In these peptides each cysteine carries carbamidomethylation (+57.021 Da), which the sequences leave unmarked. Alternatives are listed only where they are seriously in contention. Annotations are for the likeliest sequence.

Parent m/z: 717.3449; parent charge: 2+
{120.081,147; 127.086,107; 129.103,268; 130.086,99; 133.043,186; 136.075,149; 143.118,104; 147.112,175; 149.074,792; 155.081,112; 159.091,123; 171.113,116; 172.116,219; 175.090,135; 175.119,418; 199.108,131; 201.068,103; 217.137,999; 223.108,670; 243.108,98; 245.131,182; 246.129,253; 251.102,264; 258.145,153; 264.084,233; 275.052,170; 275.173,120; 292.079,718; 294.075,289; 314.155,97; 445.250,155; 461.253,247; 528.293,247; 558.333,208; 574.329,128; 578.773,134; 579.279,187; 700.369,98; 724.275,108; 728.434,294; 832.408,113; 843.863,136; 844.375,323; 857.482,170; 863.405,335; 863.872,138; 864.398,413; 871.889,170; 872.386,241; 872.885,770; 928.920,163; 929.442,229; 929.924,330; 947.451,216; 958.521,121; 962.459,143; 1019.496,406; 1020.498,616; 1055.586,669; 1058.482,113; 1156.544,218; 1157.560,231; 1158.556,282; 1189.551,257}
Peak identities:
y1 147.112
y2 275.173
y3 461.253
y4 574.329
y6 832.408
y7 947.451
y9 1189.551
b2 245.131
y1-18 129.103
y1-17 130.086
y2-17 258.145
y7-18 929.442
y8-17 1058.482
a2 217.137
immonium W 159.091
Ranked matches:
1) MLNQDEELWQK (prob. 0.99)
PTMs: none | Monoisotopic mass: 1432.6657 Da | Mass error: +6.7 ppm | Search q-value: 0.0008 | Termini: one end was not made by the enzyme | Residues the ladder does not order: M1-L2, N3-Q4

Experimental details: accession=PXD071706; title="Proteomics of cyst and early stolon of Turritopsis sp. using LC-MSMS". Proteomic comparison of mechanical injury-induced cysts and early stolons of the immortal jellyfish Turritopsis sp., focusing on extracellular signal sensing and translation initiation. Three biological replicates of each stage were analysed label-free. The sample: organism: Turritopsis sp; material: early stolon; treatment: mechanical injury. Proteolytic enzyme: trypsin. Fragmentation by HCD; spectra measured on LTQ Orbitrap.